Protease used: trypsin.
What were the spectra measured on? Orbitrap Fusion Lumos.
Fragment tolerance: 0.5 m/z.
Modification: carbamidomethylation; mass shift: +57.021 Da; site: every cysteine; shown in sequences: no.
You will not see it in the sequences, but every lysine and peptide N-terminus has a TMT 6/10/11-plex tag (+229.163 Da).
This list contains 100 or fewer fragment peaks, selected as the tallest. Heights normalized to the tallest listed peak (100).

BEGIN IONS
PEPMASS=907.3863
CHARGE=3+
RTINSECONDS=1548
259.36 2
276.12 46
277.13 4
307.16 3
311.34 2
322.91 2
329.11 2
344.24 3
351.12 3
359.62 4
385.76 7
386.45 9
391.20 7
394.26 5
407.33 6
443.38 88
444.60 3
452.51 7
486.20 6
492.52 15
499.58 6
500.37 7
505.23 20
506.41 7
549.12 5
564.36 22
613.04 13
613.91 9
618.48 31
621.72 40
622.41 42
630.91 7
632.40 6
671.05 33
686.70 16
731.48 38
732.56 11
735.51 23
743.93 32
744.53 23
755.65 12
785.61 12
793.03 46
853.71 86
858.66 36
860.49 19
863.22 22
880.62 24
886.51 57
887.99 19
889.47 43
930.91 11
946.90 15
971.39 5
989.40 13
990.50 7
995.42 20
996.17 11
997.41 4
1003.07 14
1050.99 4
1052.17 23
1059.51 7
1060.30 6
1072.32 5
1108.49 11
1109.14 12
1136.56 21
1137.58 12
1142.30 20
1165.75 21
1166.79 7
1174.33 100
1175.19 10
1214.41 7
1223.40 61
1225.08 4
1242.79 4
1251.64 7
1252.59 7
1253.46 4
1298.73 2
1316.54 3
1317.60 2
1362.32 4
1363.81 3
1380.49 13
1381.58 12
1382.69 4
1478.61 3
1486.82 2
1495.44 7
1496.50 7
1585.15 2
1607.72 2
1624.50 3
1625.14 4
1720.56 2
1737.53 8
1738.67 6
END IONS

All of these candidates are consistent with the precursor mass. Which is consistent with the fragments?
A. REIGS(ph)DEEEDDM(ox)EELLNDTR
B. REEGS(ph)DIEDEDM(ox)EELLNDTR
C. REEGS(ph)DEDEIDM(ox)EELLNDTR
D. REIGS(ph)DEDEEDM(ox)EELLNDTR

Option B. Match counts for b and y ions: 23 for A, 29 for B, 23 for C and 23 for D.

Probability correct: 0.99
Interpreted peaks: 276.12 (y2); 322.91 (b3++); 385.76 (b5-H3PO4++); 386.45 (b1); 391.20 (y3); 443.38 (b6-H3PO4++); 492.52 (b6++); 505.23 (y4); 506.41 (y4 iso1); 564.36 (b8-H3PO4++); 618.48 (y5); 621.72 (b9-H3PO4++); 671.05 (b9++); 686.70 (b10-H3PO4++); 731.48 (y6); 732.56 (y6 iso1); 735.51 (b10++); 743.93 (b11-H3PO4++); 793.03 (b11++); 860.49 (y7); 930.91 (b13++); 989.40 (y8); 990.50 (y8 iso1); 995.42 (b14++); 1003.07 (b15-H3PO4++); 1052.17 (b15++); 1059.51 (b16-H3PO4++); 1108.49 (b16++); 1136.56 (y9); 1137.58 (y9 iso1); 1165.75 (b17++); 1174.33 (b18-H3PO4++); 1223.40 (b18++); 1242.79 (b9-H3PO4); 1251.64 (y10); 1252.59 (y10 iso1); 1380.49 (y11); 1381.58 (y11 iso1); 1478.61 (y12-NH3); 1486.82 (b11-H3PO4); 1607.72 (y13-NH3)